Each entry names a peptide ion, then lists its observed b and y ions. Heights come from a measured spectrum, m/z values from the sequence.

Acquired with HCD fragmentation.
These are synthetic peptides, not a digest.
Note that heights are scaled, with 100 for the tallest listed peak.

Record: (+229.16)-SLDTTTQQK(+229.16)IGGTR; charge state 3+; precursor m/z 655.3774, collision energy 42
175.119	46	y1
276.167	4	y2
317.202	47	b1
333.188	8	y3
390.210	31	y4
430.286	21	b2
430.779	5	y6++
494.809	4	y7++
503.294	22	y5
545.313	100	b3
558.838	5	y8++
609.362	9	y9++
646.361	30	b4
659.886	4	y10++
710.409	30	y11++
731.419	14	b9++
747.409	19	b5
767.923	8	y12++
787.961	2	b10++
816.472	5	b11++
824.465	8	y13++
844.983	2	b12++
848.456	10	b6
860.552	6	y6
895.507	9	b13++
976.515	6	b7
988.610	7	y7
1104.573	6	b8
1116.669	4	y8
1217.716	7	y9
1318.764	2	y10
1419.812	2	y11

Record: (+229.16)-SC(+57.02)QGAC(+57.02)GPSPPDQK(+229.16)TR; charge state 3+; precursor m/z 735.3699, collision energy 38
175.119	20	y1
276.167	5	y2
317.202	13	b1
381.245	100	y4++
438.759	6	y5++
477.233	13	b2
487.285	9	y6++
535.811	81	y7++
579.327	3	y8++
605.291	16	b3
627.854	19	y9++
633.424	3	y3
656.365	22	y10++
662.313	32	b4
733.350	44	b5
761.483	25	y4
771.898	5	y12++
800.409	14	y13++
864.438	6	y14++
876.510	4	y5
893.381	29	b6
944.454	7	y15++
950.402	37	b7
964.972	2	b14++
973.563	22	y6
1015.495	14	b15++
1047.455	1	b8
1070.616	30	y7
1134.487	22	b9
1157.648	7	y8
1254.700	7	y9
1311.722	5	y10
1443.619	7	b12

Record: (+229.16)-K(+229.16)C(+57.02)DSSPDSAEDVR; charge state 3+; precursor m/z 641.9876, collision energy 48
175.119	37	y1
274.187	100	y2
294.218	2	b1++
389.214	4	y3
431.746	28	b3++
475.263	4	b4++
518.779	7	b5++
587.428	2	b1
624.818	11	b7++
668.334	3	b8++
676.326	10	y6
791.353	2	y7
862.486	2	b3
888.406	2	y8
1062.470	2	y10

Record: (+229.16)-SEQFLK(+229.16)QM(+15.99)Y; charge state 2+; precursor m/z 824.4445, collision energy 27
317.202	17	b1
329.117	4	y2
446.245	41	b2
457.175	5	y3
574.303	28	b3
596.361	64	b6++
660.390	100	b7++
721.372	37	b4
733.908	72	b8++
814.433	32	y4
834.456	42	b5
927.517	20	y5
1074.586	24	y6
1191.714	16	b6
1202.644	18	y7
1331.687	13	y8

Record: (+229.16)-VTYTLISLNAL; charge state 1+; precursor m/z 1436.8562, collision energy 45
329.239	100	b1
430.286	94	b2
593.350	50	b3
694.397	37	b4
807.481	6	b5

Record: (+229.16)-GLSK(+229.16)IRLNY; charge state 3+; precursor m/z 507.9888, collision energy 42
182.081	8	y1
287.192	12	b1
296.124	4	y2
400.276	18	b2
422.786	100	b4++
479.328	31	b5++
487.308	7	b3
518.329	2	y6++
557.379	7	b6++
561.845	4	y7++
613.921	6	b7++
618.387	3	y8++
678.393	4	y5

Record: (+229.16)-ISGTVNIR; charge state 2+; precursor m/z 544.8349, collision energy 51
175.119	100	y1
288.203	15	y2
343.254	40	b1
402.246	6	y3
430.286	25	b2
487.308	49	b3
501.314	7	y4
588.355	81	b4
602.362	3	y5
687.424	11	b5
746.416	11	y7
801.467	8	b6

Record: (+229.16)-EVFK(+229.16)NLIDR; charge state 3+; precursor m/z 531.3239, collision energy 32
175.119	44	y1
290.146	1	y2
359.213	6	b1
403.230	1	y3
458.281	5	b2
481.807	9	b4++
494.311	1	y6++
516.314	3	y4
538.829	27	b5++
567.845	5	y7++
595.371	27	b6++
605.350	2	b3
617.379	11	y8++
630.357	3	y5
651.913	16	b7++
709.426	100	b8++

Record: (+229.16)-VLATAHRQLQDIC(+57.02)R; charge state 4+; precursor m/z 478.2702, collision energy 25
175.119	10	y1
224.620	3	y3++
326.873	1	b7+++
329.239	13	b1
335.150	16	y2
346.163	1	y5++
369.559	16	b8+++
407.254	14	b9+++
409.212	43	y9+++
411.755	6	b6++
432.891	20	y10+++
442.323	36	b2
448.234	21	y3
449.940	40	b10+++
466.574	26	y11+++
488.282	37	b11+++
489.806	3	b7++
490.253	3	y12+++
513.360	49	b3
525.977	3	b12+++
544.785	34	y8++
553.835	10	b8++
563.261	47	y4
610.377	16	b9++
613.315	100	y9++
614.407	24	b4
648.833	57	y10++
674.407	3	b10++
685.445	19	b5
691.319	16	y5
699.357	34	y11++
731.920	10	b11++
734.875	6	y12++
788.462	3	b12++
791.418	3	y13++
804.403	4	y6
932.462	3	y7